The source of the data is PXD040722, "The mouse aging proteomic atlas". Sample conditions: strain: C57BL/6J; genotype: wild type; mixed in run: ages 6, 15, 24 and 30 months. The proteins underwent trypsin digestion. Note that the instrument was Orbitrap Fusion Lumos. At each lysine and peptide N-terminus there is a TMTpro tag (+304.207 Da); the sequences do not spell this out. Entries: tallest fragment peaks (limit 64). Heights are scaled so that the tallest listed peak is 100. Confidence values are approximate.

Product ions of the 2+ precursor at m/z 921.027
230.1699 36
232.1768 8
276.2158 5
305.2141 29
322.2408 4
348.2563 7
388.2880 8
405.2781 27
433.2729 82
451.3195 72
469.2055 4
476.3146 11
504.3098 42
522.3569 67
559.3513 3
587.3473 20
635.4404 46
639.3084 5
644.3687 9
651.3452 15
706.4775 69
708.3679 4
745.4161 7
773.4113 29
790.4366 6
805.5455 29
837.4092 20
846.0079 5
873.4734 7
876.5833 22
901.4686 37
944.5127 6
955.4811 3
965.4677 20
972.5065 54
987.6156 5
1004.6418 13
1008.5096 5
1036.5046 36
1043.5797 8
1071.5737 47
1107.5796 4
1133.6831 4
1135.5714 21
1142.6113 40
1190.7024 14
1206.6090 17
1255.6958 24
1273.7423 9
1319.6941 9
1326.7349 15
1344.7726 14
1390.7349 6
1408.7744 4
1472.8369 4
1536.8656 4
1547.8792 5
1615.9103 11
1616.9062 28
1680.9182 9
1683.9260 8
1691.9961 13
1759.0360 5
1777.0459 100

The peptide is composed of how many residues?
12 residues in total.

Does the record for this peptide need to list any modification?
Yes, record oxidation on M3.

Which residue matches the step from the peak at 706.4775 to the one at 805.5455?
Gap: 99.0680 | Match: valine (V) | Residue mass: 99.0684

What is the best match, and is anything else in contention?
1) QAM[Oxidation]GEQAVALAK - secure

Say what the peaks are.
433.2729: b1; 451.3195: y1; 706.4775: y4; 522.3569: y2; 972.5065: b7-CH4SO; 1071.5737: b8-CH4SO; 635.4404: y3; 504.3098: b2; 1142.6113: b9-CH4SO; 901.4686: b6-CH4SO; 1036.5046: b7; 805.5455: y5; 773.4113: b5-CH4SO; 305.2141: whole tag; 405.2781: a1; 1255.6958: b10-CH4SO; 876.5833: y6; 1135.5714: b8; 965.4677: b6; 837.4092: b5; 587.3473: y9-NH3^2; 1206.6090: b9; 651.3452: b3; 1326.7349: b11-CH4SO; 1190.7024: y9; 1344.7726: y11-CH4SO; 1004.6418: y7; 476.3146: a2; 1273.7423: y10-CH4SO; 644.3687: b4-CH4SO; 1319.6941: b10; 1390.7349: b11; 987.6156: y7-NH3; 1008.5096: a7; 1133.6831: y8; 708.3679: b4; 1107.5796: a8; 1408.7744: y11

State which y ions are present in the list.
y1, y2, y3, y4, y5, y6, y7, y8, y9 and y11.